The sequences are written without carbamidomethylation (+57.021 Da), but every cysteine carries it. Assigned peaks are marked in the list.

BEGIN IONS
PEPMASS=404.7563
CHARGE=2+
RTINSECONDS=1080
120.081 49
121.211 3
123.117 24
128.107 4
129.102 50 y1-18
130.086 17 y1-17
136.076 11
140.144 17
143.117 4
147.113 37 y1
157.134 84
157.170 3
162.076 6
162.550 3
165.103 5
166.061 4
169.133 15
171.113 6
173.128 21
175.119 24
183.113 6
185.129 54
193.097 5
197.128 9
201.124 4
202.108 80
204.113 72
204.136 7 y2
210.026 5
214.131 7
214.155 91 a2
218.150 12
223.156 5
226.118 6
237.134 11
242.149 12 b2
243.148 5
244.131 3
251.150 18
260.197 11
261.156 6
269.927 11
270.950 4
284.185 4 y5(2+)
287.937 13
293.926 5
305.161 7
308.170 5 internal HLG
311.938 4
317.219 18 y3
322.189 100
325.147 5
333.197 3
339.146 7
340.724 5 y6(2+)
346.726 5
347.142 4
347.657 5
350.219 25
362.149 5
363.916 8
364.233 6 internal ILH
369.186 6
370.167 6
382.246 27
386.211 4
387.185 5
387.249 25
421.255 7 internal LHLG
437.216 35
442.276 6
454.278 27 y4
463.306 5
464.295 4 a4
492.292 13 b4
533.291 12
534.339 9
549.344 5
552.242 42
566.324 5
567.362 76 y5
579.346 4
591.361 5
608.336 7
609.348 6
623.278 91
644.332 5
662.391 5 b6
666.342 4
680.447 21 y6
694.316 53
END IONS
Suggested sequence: QILHLGK (0.99)
Calculated mass: 807.4967 Da
Cleavages seen: 6 of 6
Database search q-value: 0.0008
Protein: Interleukin-1 receptor-like 2 (IL1RL2, Q9HB29)
Species: Homo sapiens
Residues the ladder does not order: none

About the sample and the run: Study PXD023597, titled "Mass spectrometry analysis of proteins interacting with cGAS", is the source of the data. The sample material stems from Homo sapiens. Experimental condition: strain: HEK293A; material: cell lysate immunoprecipitate; extract: S-protein agarose pull-down, SDS-PAGE gel slices, trypsin digest. The protease here was trypsin. Which instrument and fragmentation? LTQ Orbitrap Elite and HCD.